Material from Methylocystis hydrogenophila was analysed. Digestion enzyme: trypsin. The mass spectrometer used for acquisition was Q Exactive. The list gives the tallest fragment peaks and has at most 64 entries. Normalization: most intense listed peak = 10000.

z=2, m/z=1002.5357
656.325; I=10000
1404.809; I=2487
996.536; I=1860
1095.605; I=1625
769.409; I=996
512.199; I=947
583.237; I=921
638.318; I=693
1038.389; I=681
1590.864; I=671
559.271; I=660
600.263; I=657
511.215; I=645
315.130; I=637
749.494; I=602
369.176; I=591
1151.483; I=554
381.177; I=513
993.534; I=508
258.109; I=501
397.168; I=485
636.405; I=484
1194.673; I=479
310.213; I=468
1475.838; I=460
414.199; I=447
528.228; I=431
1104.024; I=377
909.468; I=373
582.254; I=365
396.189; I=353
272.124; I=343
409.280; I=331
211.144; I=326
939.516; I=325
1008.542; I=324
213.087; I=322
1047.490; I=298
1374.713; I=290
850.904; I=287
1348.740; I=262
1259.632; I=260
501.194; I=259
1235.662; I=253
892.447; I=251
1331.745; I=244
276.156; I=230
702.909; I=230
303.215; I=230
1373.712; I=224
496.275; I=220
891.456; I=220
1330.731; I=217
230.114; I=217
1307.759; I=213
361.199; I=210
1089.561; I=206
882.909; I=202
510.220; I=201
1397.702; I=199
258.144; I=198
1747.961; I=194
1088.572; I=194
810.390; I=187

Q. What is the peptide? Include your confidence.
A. QEGVDAPLVVGGIIPPADEK (prob. 0.99)

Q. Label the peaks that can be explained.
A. internal-PL (211.144); a2 (230.114); b2 (258.109); y2-H2O (258.144); internal-GVD (272.124); y2 (276.156); internal-PLV (310.213); b3 (315.130); internal-PPAD (381.177); b4-H2O (396.189); b4-NH3 (397.168); internal-PLVV (409.280); b4 (414.199); internal-PPADE (510.220); b5-H2O (511.215); b5-NH3 (512.199); y5 (559.271); b6-H2O (582.254); b6-NH3 (583.237); b6 (600.263); y6-H2O (638.318); y6 (656.325); y14(2+) (702.909); y7 (769.409); b9-H2O (891.456); b9-NH3 (892.447); b9 (909.468); y9 (939.516); precursor-H2O(2+) (993.534); y10 (996.536); b10 (1008.542); y11 (1095.605); y12 (1194.673); b13 (1235.662); y13 (1307.759); b14-H2O (1330.731); b14-H2O+i (1331.745); b14 (1348.740); y14 (1404.809); y15 (1475.838); y16 (1590.864)

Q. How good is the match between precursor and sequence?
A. Error in ppm: -0.3 (calculated m/z 1002.5360).

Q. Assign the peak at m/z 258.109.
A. At m/z 258.109: b2, corresponding to the first 2 residues (QE), charge 1+.

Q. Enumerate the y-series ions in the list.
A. y2, y5, y6, y7, y9, y10, y11, y12, y13, y14, y15 and y16.

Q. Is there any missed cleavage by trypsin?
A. No missed cleavages.